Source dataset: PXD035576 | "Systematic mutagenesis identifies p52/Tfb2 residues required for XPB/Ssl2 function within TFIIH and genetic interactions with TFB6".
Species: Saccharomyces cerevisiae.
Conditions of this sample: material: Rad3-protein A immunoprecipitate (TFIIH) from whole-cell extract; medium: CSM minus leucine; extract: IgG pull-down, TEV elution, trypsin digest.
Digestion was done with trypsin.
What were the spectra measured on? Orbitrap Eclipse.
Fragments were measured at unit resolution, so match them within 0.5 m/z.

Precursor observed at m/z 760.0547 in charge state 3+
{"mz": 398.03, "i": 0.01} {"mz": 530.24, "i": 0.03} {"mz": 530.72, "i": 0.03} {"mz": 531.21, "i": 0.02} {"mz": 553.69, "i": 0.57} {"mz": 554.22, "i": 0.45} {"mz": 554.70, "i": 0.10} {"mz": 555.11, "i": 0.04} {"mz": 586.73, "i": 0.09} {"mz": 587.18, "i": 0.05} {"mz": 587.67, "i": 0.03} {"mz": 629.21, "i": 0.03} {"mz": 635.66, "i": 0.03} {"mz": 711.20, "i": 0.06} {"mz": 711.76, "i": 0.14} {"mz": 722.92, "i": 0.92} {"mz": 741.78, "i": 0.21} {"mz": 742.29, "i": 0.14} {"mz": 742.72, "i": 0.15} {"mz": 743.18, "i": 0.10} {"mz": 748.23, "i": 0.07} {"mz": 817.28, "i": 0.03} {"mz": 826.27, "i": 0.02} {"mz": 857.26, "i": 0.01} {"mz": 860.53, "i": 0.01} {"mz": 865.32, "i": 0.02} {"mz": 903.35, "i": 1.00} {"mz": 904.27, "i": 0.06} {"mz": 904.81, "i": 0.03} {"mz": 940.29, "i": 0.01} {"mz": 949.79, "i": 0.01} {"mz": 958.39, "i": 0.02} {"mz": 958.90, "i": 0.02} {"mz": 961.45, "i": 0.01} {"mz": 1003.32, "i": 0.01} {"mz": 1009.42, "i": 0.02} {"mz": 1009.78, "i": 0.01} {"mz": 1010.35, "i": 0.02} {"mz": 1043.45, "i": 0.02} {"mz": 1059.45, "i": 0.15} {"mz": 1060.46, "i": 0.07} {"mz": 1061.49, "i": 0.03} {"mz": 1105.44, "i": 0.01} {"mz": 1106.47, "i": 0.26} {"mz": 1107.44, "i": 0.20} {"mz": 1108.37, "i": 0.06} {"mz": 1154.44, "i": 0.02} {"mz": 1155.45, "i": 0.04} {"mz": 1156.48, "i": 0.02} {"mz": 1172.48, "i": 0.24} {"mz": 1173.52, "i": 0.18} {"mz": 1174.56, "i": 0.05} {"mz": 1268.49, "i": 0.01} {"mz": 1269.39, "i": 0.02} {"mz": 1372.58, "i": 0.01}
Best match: VFQETVINAGLPPSEFWSTR (prob. 0.60)
Neutral mass: 2277.142 Da
Labelled peaks: [(903.35, "a8"), (553.69, "y9 2+"), (1106.47, "y9"), (1172.48, "b11"), (1107.44, "y9 M+1"), (1173.52, "b11 M+1"), (1059.45, "b10"), (586.73, "b11 2+"), (1060.46, "b10 M+1"), (1155.45, "b11-NH3"), (530.24, "b10 2+"), (817.28, "b7"), (1043.45, "b19-H2O 2+"), (1009.42, "y8"), (1156.48, "b11-NH3 M+1")]